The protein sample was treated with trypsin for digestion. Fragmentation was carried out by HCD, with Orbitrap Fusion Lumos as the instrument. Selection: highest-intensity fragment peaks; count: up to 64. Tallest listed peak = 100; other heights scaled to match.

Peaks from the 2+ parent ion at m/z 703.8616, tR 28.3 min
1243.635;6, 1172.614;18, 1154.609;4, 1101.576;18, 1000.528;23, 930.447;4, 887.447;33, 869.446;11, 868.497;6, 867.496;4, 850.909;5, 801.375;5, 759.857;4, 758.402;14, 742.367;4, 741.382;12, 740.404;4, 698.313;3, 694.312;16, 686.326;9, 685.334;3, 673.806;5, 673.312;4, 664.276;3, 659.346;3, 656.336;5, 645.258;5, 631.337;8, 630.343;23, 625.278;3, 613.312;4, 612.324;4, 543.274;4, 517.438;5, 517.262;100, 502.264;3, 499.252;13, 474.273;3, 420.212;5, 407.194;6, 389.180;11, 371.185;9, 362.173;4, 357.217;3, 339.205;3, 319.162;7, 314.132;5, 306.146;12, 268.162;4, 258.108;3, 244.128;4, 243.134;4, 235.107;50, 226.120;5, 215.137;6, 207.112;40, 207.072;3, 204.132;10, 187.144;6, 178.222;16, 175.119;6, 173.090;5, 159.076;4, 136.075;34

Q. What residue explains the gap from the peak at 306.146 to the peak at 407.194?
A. Spacing 101.048 -> threonine (T), residue mass 101.048.

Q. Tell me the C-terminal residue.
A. Lysine, symbol K.

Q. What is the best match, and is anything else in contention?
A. YAATLEQLPTN(+0.98)GK
Confidence in the match: high

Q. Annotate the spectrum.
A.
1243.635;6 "y12", 1172.614;18 "y11", 1154.609;4 "y11-H2O", 1101.576;18 "y10", 1000.528;23 "y9", 930.447;4 "n/a", 887.447;33 "y8", 869.446;11 "y8-H2O", 868.497;6 "n/a", 867.496;4 "n/a", 850.909;5 "n/a", 801.375;5 "n/a", 759.857;4 "n/a", 758.402;14 "y7", 742.367;4 "n/a", 741.382;12 "y7-NH3", 740.404;4 "y7-H2O", 698.313;3 "n/a", 694.312;16 "n/a", 686.326;9 "n/a", 685.334;3 "n/a", 673.806;5 "n/a", 673.312;4 "n/a", 664.276;3 "n/a", 659.346;3 "n/a", 656.336;5 "n/a", 645.258;5 "n/a", 631.337;8 "n/a", 630.343;23 "y6", 625.278;3 "n/a", 613.312;4 "y6-NH3", 612.324;4 "y6-H2O", 543.274;4 "n/a", 517.438;5 "n/a", 517.262;100 "y5", 502.264;3 "b5-H2O", 499.252;13 "y5-H2O", 474.273;3 "n/a", 420.212;5 "y4", 407.194;6 "b4", 389.180;11 "b4-H2O", 371.185;9 "n/a", 362.173;4 "n/a", 357.217;3 "n/a", 339.205;3 "n/a", 319.162;7 "y3", 314.132;5 "internal PTN(+0.98)", 306.146;12 "b3", 268.162;4 "n/a", 258.108;3 "internal EQ", 244.128;4 "internal AAT", 243.134;4 "internal LE", 235.107;50 "b2", 226.120;5 "internal AAT-H2O", 215.137;6 "internal TL", 207.112;40 "a2", 207.072;3 "n/a", 204.132;10 "y2", 187.144;6 "internal TL-CO", 178.222;16 "n/a", 175.119;6 "n/a", 173.090;5 "internal AT", 159.076;4 "n/a", 136.075;34 "imm(Y)"

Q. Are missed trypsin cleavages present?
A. There are none.

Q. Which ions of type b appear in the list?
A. b2, b3 and b4.

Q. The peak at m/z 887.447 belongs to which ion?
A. The peak at m/z 887.447 belongs to y8, i.e. the last 8 residues (EQLPTNGK), charge 1+.